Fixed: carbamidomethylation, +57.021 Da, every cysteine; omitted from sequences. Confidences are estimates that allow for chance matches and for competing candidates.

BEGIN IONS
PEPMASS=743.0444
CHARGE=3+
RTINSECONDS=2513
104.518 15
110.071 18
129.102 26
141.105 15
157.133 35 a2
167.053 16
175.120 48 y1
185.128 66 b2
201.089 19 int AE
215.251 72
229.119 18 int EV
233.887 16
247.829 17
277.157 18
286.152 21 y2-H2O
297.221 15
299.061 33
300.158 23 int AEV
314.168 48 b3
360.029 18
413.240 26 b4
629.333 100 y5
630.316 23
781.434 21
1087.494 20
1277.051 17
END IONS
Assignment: IAEVVSGIDRDNTLDPEVER, probability 90%
Mods: none; Theoretical neutral mass: 2226.1128 Da; Error: -0.6 ppm; Explained intensity: 53%; Bond coverage: 5 of 19; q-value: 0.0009

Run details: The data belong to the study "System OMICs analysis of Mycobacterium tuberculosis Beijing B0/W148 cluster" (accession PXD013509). The sample originates from Mycobacterium tuberculosis. The sample: material: cells; medium: Middlebrook 7H9 with OADC; extract: whole-cell lysate, in-gel trypsin digest. Proteolytic enzyme: trypsin. What were the spectra measured on? Q Exactive.